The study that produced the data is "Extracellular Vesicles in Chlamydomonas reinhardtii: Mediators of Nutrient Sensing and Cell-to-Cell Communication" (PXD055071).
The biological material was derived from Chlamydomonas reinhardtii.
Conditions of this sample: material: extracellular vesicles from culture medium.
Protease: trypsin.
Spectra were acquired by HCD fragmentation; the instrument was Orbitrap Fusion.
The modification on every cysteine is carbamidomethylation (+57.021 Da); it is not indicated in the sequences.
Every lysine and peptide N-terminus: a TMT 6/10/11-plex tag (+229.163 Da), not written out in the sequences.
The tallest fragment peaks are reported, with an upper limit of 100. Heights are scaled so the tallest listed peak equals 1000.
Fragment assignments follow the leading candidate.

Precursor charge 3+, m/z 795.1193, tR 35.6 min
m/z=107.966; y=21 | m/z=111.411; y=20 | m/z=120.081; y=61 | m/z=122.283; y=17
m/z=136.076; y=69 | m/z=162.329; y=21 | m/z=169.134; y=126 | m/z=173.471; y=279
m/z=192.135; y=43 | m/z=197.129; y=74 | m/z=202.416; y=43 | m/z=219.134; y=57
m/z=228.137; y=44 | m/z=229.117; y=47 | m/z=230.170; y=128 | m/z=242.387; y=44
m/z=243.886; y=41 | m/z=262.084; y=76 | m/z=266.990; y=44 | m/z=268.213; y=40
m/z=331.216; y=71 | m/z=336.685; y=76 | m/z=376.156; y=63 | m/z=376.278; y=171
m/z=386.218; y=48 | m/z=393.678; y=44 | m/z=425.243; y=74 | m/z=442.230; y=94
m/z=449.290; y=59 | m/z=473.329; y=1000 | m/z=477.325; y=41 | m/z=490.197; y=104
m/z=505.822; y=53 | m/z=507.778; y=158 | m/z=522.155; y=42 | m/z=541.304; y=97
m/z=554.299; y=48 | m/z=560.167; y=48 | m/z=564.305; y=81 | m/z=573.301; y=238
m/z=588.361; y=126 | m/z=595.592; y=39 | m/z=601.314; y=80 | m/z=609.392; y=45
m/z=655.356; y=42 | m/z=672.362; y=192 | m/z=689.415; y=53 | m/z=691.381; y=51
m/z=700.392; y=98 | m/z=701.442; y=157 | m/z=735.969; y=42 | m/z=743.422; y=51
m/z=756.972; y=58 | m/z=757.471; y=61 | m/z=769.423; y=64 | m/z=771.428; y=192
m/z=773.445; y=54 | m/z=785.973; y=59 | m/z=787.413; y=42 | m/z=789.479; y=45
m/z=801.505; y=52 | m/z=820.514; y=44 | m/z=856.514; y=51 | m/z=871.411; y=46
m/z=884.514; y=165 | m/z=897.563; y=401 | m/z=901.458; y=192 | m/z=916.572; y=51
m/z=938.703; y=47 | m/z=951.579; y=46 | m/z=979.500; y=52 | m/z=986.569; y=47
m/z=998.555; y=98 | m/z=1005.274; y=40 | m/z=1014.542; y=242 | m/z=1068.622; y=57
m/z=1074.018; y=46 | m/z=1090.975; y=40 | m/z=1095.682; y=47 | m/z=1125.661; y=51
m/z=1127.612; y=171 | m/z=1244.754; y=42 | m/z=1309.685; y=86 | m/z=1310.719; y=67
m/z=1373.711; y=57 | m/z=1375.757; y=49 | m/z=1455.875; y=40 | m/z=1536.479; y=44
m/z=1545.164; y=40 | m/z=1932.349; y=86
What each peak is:
376.28 y1 +K
473.33 y2 +P
588.36 y3 +D
701.44 y4 +L
897.56 y6 +PV
449.29 y6++
505.82 y7++ +L
1125.66 y8 +D
331.22 b1 +T
672.36 b4 +PPM(+15.99)
771.43 b5 +V
884.51 b6 +L
998.56 b7 +N
1373.71 b10 +M(+15.99)LD
820.51 b6-CH4SO
856.51 a6
376.16 internal M(+15.99)LD
425.24 internal DLPV
490.20 internal NM(+15.99)LD
554.30 internal PPM(+15.99)VL
230.17 tag ion
Best candidate: TPPM(+15.99)VLNM(+15.99)LDLPVLDPK (99%)
Modified residues: oxidation on M4 and oxidation on M8 | Error: +2.2 ppm | Bonds covered: 12 of 16 | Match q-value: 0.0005 | From protein: Peptidase M11 gametolysin domain-containing protein (CHLRE_03g144564v5, A8J363) | Taxon: Chlamydomonas reinhardtii | Residues the ladder does not order: P2-M4, M8-L9, P12-V13